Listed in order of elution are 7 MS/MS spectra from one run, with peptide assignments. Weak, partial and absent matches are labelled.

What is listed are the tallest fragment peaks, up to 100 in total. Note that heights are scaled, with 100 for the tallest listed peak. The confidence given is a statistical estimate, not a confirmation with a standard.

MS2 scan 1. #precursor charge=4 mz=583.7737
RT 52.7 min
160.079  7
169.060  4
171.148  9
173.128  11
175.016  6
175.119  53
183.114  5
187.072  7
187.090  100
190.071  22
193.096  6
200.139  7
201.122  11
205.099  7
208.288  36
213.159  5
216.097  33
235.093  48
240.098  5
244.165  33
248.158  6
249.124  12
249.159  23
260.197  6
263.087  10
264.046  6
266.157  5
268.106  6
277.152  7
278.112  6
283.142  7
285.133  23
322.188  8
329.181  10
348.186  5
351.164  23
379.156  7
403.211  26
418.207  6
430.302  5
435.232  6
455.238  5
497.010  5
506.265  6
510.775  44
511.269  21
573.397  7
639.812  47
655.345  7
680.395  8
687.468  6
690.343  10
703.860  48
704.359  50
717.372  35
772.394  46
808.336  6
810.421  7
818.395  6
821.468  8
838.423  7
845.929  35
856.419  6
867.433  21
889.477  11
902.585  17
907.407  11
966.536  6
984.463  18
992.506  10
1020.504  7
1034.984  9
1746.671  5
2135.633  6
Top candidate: MMTGGYFHKEEFRPNAPYR with an M+1 precursor (confidence 99%)
Mods: none
Order not shown by the fragments: G4-Y6, F12-R13, P14-N15, P17-Y18
Assignments: 175.119 is y1; 435.232 is y3; 506.265 is y4; 717.372 is y6; 510.775 is y8++; 639.812 is y10++; 703.860 is y11++; 772.394 is y12++; 845.929 is y13++; 984.463 is y16++; 1034.984 is y17++; 690.343 is y17+++; 263.087 is b2; 418.207 is y3-NH3; 235.093 is a2; 216.097 is int. TGG; 278.112 is int. GGY; 704.359 is y11++ M+1

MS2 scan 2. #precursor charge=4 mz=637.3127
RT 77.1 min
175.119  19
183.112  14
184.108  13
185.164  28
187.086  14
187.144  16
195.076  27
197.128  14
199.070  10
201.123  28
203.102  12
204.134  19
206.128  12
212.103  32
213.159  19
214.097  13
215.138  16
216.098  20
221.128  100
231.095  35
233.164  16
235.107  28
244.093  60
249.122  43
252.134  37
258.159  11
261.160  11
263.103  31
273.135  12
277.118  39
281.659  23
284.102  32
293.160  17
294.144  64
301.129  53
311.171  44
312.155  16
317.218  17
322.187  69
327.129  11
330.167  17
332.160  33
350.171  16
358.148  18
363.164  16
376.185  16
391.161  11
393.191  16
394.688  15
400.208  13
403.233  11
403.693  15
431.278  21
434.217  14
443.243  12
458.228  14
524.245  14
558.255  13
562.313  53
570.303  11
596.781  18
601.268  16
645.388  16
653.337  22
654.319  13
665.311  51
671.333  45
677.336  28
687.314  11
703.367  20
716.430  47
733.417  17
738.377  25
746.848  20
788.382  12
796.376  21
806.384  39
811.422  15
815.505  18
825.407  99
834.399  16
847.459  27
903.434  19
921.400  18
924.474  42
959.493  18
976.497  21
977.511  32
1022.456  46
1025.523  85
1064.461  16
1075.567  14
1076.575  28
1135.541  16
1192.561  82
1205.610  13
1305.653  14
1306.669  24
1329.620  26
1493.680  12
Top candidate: NPVWNETLVYHGITDEDMQRK with an M+1 precursor (confidence 95%)
Mods: none
Order not shown by the fragments: N1-P2, W4-E6, T7-L8, Q19-K21
Assignments: 431.278 is y3; 562.313 is y4; 281.659 is y4++; 677.336 is y5; 806.384 is y6; 403.693 is y6++; 921.400 is y7; 1022.456 is y8; 1135.541 is y9; 1192.561 is y10; 596.781 is y10++; 1329.620 is y11; 665.311 is y11++; 746.848 is y12++; 796.376 is y13++; 903.434 is y15++; 212.103 is b2; 311.171 is b3; 330.167 is y5-H2O++; 788.382 is y6-H2O; 394.688 is y6-H2O++; 195.076 is b2-NH3; 293.160 is b3-H2O; 294.144 is b3-NH3; 184.108 is a2; 358.148 is int. YHG

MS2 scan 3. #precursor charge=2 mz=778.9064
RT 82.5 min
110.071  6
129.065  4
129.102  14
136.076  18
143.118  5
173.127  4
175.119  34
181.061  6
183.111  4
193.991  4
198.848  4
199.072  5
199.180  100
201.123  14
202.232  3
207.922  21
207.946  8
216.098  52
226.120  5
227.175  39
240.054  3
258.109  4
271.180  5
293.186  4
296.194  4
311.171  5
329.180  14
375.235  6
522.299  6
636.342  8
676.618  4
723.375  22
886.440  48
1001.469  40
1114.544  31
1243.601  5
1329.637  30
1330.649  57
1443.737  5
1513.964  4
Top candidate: IISQLDYSNFSIR with an M+1 precursor (confidence 90%)
Mods: none
Order not shown by the fragments: S3-Q4, S11-I12
Assignments: 175.119 is y1; 375.235 is y3; 522.299 is y4; 636.342 is y5; 723.375 is y6; 886.440 is y7; 1001.469 is y8; 1114.544 is y9; 1329.637 is y11; 227.175 is b2; 271.180 is y2-NH3; 296.194 is b3-H2O; 199.180 is a2; 173.127 is int. IS-CO; 183.111 is int. IS-H2O; 201.123 is int. IS; 216.098 is int. SQ; 311.171 is int. ISQ-H2O; 329.180 is int. ISQ; 136.076 is imm(Y); 1330.649 is y11 M+1

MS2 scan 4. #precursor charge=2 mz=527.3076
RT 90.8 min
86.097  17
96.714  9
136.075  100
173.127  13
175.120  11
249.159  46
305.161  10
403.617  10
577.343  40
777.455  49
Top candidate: KFLTRMTR with an M+1 precursor (confidence 35%)
Assignments: 175.120 is y1; 777.455 is b6; 86.097 is imm(L/I)

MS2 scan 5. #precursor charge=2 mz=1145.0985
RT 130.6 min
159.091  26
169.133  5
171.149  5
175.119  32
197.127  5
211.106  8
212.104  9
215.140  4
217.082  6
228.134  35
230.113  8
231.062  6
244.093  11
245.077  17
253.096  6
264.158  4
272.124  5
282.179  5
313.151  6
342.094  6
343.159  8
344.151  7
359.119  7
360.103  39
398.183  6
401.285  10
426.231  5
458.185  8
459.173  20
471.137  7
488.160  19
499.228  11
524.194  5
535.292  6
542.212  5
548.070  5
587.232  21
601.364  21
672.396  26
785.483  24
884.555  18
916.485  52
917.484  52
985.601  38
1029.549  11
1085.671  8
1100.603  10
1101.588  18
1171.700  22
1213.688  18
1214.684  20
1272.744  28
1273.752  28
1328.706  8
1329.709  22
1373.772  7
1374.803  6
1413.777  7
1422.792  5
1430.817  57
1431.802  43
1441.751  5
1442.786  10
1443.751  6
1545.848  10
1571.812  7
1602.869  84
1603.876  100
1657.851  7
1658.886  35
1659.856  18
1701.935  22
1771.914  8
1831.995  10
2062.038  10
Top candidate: WTQTLSELDLALPFHVNFR with an M+2 precursor (confidence 90%)
Mods: none
Order not shown by the fragments: W1-L5, S6-L8, P13-H15, V16-F18
Assignments: 175.119 is y1; 535.292 is y4; 916.485 is y7; 1029.549 is y8; 1100.603 is y9; 1213.688 is y10; 1328.706 is y11; 1657.851 is y14; 398.183 is b3-H2O; 499.228 is b4-H2O; 917.484 is b16-H2O++; 159.091 is imm(W); 1214.684 is y10 M+1; 1329.709 is y11 M+1

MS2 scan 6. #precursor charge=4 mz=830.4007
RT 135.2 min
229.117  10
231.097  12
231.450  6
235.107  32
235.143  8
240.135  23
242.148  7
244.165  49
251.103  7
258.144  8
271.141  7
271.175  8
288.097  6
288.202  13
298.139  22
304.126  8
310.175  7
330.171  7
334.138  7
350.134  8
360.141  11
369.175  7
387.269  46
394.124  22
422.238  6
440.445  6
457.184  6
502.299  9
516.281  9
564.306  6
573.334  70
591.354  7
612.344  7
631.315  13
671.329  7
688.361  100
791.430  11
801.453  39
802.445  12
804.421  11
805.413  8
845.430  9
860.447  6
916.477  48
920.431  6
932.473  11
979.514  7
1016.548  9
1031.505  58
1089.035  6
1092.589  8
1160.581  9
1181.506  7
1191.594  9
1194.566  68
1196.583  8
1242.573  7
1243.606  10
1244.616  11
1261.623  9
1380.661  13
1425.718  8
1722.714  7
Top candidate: TEEKPIFSLDTVASAESMSVYDDIDADVLR with an M+2 precursor (confidence 99%)
Mods: none
Order not shown by the fragments: T1-E2, K4-F7, L9-D10, V12-M18, S19-V20, L29-R30
Assignments: 288.202 is y2; 387.269 is y3; 502.299 is y4; 573.334 is y5; 688.361 is y6; 801.453 is y7; 916.477 is y8; 1031.505 is y9; 1194.566 is y10; 1380.661 is y12; 231.097 is b2; 360.141 is b3; 845.430 is b7; 932.473 is b8; 1160.581 is b10; 1261.623 is b11; 631.315 is b11++; 271.175 is y2-NH3; 671.329 is y6-NH3; 1243.606 is b11-H2O; 1244.616 is b11-NH3; 229.117 is int. LD; 235.107 is int. FS; 240.135 is int. EK-H2O; 258.144 is int. EK; 394.124 is int. YDD

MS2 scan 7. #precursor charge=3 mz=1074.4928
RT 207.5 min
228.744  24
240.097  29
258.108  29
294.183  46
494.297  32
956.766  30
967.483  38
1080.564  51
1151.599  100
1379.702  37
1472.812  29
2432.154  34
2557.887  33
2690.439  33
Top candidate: EQSQMDAYTSDEQESLEVAIQCLETVFK (confidence 90%)
Mods: none
Order not shown by the fragments: E1-Q2, S3-A7, Y8-L16, E17-V18, Q21-E24, T25-V26, F27-K28
Assignments: 294.183 is y2; 494.297 is y4; 967.483 is y8; 1080.564 is y9; 1151.599 is y10; 1379.702 is y12; 2432.154 is y21; 258.108 is b2; 240.097 is b2-H2O

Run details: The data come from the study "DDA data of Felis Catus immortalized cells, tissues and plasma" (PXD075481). The sample was sourced from Felis catus. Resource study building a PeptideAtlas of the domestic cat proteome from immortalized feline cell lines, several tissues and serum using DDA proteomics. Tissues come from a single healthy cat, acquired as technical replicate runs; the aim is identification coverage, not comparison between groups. Sample details: material: brain tissue; health: healthy. Digestion enzyme: trypsin. Data were collected with HCD fragmentation on Q Exactive HF.